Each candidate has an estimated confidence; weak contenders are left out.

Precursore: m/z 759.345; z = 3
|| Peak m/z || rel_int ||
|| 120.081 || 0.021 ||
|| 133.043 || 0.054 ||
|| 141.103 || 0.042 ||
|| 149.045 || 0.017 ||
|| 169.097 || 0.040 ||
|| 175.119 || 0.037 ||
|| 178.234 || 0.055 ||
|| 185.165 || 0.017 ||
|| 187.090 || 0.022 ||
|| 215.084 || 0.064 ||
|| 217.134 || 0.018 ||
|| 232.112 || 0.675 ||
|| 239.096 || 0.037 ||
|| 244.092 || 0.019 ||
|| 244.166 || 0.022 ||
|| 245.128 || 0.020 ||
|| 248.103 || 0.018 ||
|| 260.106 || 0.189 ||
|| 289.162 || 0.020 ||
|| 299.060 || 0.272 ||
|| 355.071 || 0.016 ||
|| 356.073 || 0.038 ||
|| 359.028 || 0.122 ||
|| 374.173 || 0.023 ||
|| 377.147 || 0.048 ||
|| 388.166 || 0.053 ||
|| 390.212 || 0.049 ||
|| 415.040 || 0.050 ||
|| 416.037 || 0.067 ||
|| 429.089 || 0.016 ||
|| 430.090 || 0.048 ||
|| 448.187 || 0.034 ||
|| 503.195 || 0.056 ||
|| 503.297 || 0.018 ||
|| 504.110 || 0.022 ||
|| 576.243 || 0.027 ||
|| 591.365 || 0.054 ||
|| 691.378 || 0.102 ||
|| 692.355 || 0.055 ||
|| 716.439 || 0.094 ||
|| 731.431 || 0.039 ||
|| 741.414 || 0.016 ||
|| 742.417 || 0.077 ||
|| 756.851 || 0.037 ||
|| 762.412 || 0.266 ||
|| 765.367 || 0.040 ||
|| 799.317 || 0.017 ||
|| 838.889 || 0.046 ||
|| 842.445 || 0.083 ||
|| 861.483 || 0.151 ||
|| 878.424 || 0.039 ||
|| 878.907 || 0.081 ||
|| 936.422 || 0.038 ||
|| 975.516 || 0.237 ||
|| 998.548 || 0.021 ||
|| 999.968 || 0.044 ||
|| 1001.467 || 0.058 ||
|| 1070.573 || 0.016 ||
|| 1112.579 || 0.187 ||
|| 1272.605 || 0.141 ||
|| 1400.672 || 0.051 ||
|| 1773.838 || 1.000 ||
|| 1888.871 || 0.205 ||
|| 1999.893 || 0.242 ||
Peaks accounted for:
175.119	y1 +R
289.162	y2 +N
390.212	y3 +T
503.297	y4 +I
691.378	y6 +ST
762.412	y7 +A
861.483	y8 +V
975.516	y9 +N
1112.579	y10 +H
1272.605	y11 +C[Carbamidomethyl]
1400.672	y12 +Q
765.367	y13^2 +E
838.889	y14^2 +F
1773.838	y15 +P
1888.871	y16 +D
260.106	b2 +C[Carbamidomethyl]V
388.166	b3 +Q
503.195	b4 +D
756.851	y13-NH3^2
878.424	y15-H2O^2
878.907	y15-NH3^2
936.422	y16-NH3^2
1999.893	y17-NH3
999.968	y17-H2O^2
133.043	a1
232.112	a2
217.134	internal PF-CO
244.092	internal QD
245.128	internal PF
374.173	internal PFE
799.317	internal PFEQC[Carbamidomethyl]H
120.081	F immonium
Peptide call: C[Carbamidomethyl]VQDPFEQC[Carbamidomethyl]HNVASTITNR
Certainty: firm
PTMs: carbamidomethylation on C1 and carbamidomethylation on C9; Cleavages seen: 16 of 18; Protein match: Speckle targeted PIP5K1A-regulated poly(A) polymerase-like (LOC113496117, A0A7E5VRX5); Species: Trichoplusia ni; Order not shown by the fragments: C1-V2, S14-T15

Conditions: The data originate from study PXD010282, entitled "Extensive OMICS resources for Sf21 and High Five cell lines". Organisms in this study: Spodoptera frugiperda and Trichoplusia ni. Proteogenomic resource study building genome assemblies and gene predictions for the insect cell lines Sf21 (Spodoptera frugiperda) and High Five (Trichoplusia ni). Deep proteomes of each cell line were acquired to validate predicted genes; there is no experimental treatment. Sample details: strain: High Five; material: cells; extract: tryptic peptides, high pH reversed-phase prefractionated; method: MaxQuant Andromeda peak list, HCD FTMS. The digesting enzyme was trypsin. The software merged each recognised isotope cluster into one peak at charge 1.